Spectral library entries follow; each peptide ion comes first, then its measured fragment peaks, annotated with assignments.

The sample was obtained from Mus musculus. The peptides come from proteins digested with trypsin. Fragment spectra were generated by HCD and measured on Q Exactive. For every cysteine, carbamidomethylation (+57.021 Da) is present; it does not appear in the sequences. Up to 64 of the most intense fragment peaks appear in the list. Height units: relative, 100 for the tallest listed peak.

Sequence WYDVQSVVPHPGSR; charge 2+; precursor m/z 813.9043
(123.081 5)
(129.103 9)
(130.066 9)
(130.087 6)
(136.076 8) Imm-Y
(147.113 9)
(156.081 6)
(159.077 3)
(159.091 36) Imm-W
(170.061 8)
(175.119 11) y1
(183.113 3)
(187.109 7) int(SV)
(216.593 10)
(228.133 10) int(VQ)
(235.120 9) int(PH)
(250.124 7)
(262.142 7)
(279.099 7) int(YD)
(297.157 3)
(303.215 9)
(305.128 18)
(322.155 31) a2
(333.125 6)
(349.172 8)
(350.152 9) b2
(356.196 3)
(399.198 16) y4-NH3
(412.185 3)
(416.225 44) y4
(420.210 9)
(430.143 6)
(448.150 33)
(465.176 29) b3
(506.228 3) int(YDVQ)
(519.227 6)
(533.294 8)
(536.253 7) y5-NH3
(553.284 6) y5
(564.246 7) b4
(633.307 7) y6-NH3
(646.377 3)
(650.337 100) y6
(685.358 6)
(689.394 6)
(724.878 3)
(742.381 7)
(749.405 43) y7
(759.463 3)
(799.430 5)
(802.479 6)
(848.474 21) y8
(860.526 11)
(861.516 3)
(935.506 62) y9
(951.461 6)
(997.571 9)
(1016.609 6)
(1045.550 8) y10-H2O
(1046.544 15) y10-NH3
(1063.563 42) y10
(1162.634 16) y11
(1277.659 36) y12
(1440.720 7) y13
Confidence: almost certain

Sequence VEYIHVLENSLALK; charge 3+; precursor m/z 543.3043
(120.081 66)
(123.081 11)
(129.066 6)
(129.102 30) y1-H2O
(130.086 32) y1-NH3
(136.076 62) Imm-Y
(147.113 58) y1
(156.077 7)
(156.102 6)
(157.135 5)
(159.114 18)
(166.061 9)
(166.086 11)
(183.113 11)
(201.125 100) a2
(202.125 7)
(209.080 7)
(209.139 36) int(HV-CO)
(229.119 45) b2
(237.135 31) int(HV)
(247.109 8)
(249.160 10)
(251.151 20) int(IH)
(260.197 39) y2
(265.117 13) int(EY-CO)
(285.133 8)
(293.113 19) int(EY)
(302.308 27)
(331.234 26) y3
(332.206 7)
(350.217 7) int(IHV)
(381.179 6)
(386.199 6)
(396.198 7)
(412.079 5)
(414.214 58) int(YIH)
(415.208 6)
(419.329 6)
(444.317 10) y4
(497.252 8)
(513.285 7) int(YIHV)
(515.260 10)
(525.248 12)
(562.327 22) y10++
(593.307 7)
(614.328 10) a5
(624.316 6) b5-H2O
(628.340 10)
(642.321 12) b5
(645.393 11) y6
(680.338 9)
(755.400 12)
(756.415 8)
(774.433 26) y7
(793.412 6)
(864.451 8)
(887.521 86) y8
(915.502 6)
(938.877 5)
(956.477 7)
(986.586 55) y9
(1067.501 10)
(1086.534 8)
(1123.650 9) y10
Confidence: almost certain

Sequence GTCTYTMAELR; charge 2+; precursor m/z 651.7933
(120.081 20)
(129.102 12)
(131.082 18) a2
(133.043 67) Imm-C(cam)
(136.076 36) Imm-Y
(141.066 15) b2-H2O
(153.066 11)
(158.092 40) y1-NH3
(159.077 24) b2
(159.092 15)
(169.098 13)
(171.076 21)
(175.119 80) y1
(183.150 26)
(186.088 14)
(189.070 9)
(197.092 12)
(197.129 9)
(201.087 11) int(AE)
(210.087 24)
(211.145 15)
(214.119 39)
(216.514 14)
(232.141 10)
(234.090 17) int(TC-CO)
(237.124 10)
(240.135 9)
(244.076 12) int(TC-H2O)
(245.077 12)
(250.083 10)
(262.086 14) int(TC)
(263.103 15)
(271.177 13) y2-NH3
(288.203 67) y2
(301.097 14) b3-H2O
(311.135 12)
(329.144 16)
(367.137 7)
(417.246 10) y3
(488.284 28) y4
(617.342 10)
(619.326 46) y5
(673.364 57)
(674.367 58)
(676.350 10)
(720.372 100) y6
(764.338 14)
(772.433 28)
(773.433 40)
(811.337 17)
(865.421 10) y7-H2O
(883.437 85) y7
(893.375 16)
(901.473 13)
(902.480 28)
(966.473 11) y8-H2O
(984.482 58) y8
(992.446 28)
(1016.492 10)
(1017.502 22)
(1087.528 10)
(1088.541 28)
(1105.527 13)
(1144.513 14) y9
Confidence: almost certain

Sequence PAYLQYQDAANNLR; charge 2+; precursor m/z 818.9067
(129.066 4)
(131.118 4)
(136.076 59) Imm-Y
(141.102 42) a2
(158.092 4) y1-NH3
(169.097 100) b2
(175.119 21) y1
(187.144 4)
(207.113 5) int(AY-CO)
(235.106 6) int(AY)
(242.149 14) int(LQ)
(247.107 3)
(249.159 27) int(YL-CO)
(277.155 12) int(YL)
(288.202 4) y2
(292.128 5) int(QY)
(304.166 3) a3
(332.160 70) b3
(334.176 8)
(402.245 5) y3
(405.214 7) int(YLQ)
(415.197 5)
(417.250 12) a4
(429.217 5)
(443.189 3)
(445.246 11) b4
(462.271 5)
(493.217 4)
(499.262 4) y4-NH3
(516.298 6)
(518.186 3)
(528.284 4)
(561.302 3)
(573.303 6) b5
(587.326 10) y5
(615.319 3)
(616.322 4)
(658.363 61) y6
(679.316 4)
(743.378 4)
(773.391 21) y7
(874.416 5)
(883.446 4) y8-H2O
(884.428 9) y8-NH3
(885.418 3)
(901.448 35) y8
(1002.507 6)
(1038.483 6)
(1039.490 7)
(1047.483 6) y9-NH3
(1048.501 3)
(1064.512 61) y9
(1158.530 3)
(1167.522 4)
(1168.527 6)
(1174.554 8) y10-H2O
(1175.549 24) y10-NH3
(1192.571 37) y10
(1295.602 6)
(1296.584 11)
(1305.656 28) y11
(1307.648 4)
(1468.715 12) y12
(1539.750 6) y13
Confidence: almost certain

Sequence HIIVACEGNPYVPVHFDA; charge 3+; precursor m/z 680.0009
(120.081 18) Imm-F
(127.050 8)
(129.103 13)
(133.043 19) Imm-C(cam)
(136.076 15) Imm-Y
(138.066 8)
(143.118 7) int(VA-CO)
(147.113 8)
(159.092 14)
(171.113 20) int(VA)
(175.119 36)
(178.134 9)
(185.165 15)
(197.128 7) int(VP)
(223.155 52) a2
(228.134 7)
(233.128 44) int(PY-CO)
(237.135 8) int(VH)
(239.174 9)
(244.110 8)
(251.150 53) b2
(257.140 11) int(HF-CO)
(261.123 38) int(PY)
(263.102 8) int(FD)
(265.130 10)
(284.197 38) int(IVA)
(285.134 24) int(HF)
(290.079 8) int(CE)
(334.188 32) int(PVH)
(341.114 7)
(343.174 8)
(346.223 28) b3-H2O
(360.192 14) int(PYV)
(364.234 30) b3
(400.159 8) int(HFD)
(412.198 17)
(463.304 35) b4
(481.257 12) int(PVHF)
(489.209 52) y4
(505.236 7)
(534.339 42) b5
(596.283 20) int(PVHFD)
(598.264 9)
(603.363 14)
(633.296 18)
(667.316 7) y6-H2O
(685.330 63) y6
(693.376 9) int(PYVPVH)
(694.371 22) b6
(695.365 11)
(732.363 28)
(784.398 20) y7
(823.412 7) b7
(880.438 12) b8
(918.447 13)
(919.442 22)
(947.463 7) y8
(975.465 61)
(976.467 100) b9-H2O
(994.477 20) b9
(1044.509 13) y9
(1074.529 14)
(1075.532 24)
(1108.535 7)
Confidence: almost certain